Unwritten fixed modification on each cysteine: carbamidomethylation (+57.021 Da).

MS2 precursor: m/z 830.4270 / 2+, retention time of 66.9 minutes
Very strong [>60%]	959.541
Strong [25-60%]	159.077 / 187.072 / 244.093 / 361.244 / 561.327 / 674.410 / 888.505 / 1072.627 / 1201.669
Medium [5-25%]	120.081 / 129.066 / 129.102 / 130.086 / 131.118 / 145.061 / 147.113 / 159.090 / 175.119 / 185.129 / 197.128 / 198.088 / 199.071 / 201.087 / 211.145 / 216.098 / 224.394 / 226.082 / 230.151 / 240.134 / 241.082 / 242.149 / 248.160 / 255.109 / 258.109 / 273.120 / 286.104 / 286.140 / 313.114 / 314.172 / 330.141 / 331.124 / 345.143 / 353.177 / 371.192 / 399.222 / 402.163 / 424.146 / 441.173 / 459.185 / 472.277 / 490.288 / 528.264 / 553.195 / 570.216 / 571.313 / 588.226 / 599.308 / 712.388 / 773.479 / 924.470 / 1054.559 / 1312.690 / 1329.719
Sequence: DAGSQEIADVLAELTK (firm, 99%)
Modified residues: none | Molecular formula: C70H118N18O28 | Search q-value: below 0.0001
Fragment matches: AG internal (129.066) | y1-18 (129.102) | y1-17 (130.086) | GS internal (145.061) | y1 (147.113) | a2 (159.077) | IA internal (185.129) | b2 (187.072) | AE internal (201.087) | a3 (216.098) | b3-18 (226.082) | y2-18 (230.151) | b3 (244.093) | y2 (248.160) | GSQ-18 internal (255.109) | QE internal (258.109) | GSQ internal (273.120) | ADV internal (286.140) | b4-18 (313.114) | EIA internal (314.172) | b4 (331.124) | SQE internal (345.143) | y3 (361.244) | QEI internal (371.192) | IADV internal (399.222) | GSQE internal (402.163) | b5-18 (441.173) | b5 (459.185) | y4-18 (472.277) | y4 (490.288) | y5 (561.327) | b6-18 (570.216) | b6 (588.226) | y6 (674.410) | y7 (773.479) | y8 (888.505) | y9 (959.541) | y10 (1072.627) | y11 (1201.669) | y12-17 (1312.690) | y12 (1329.719)

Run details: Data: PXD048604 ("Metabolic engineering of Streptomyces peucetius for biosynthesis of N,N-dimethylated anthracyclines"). Sample origin: Streptomyces peucetius subsp. caesius. Protease used: trypsin. Acquisition: HCD on Q Exactive HF.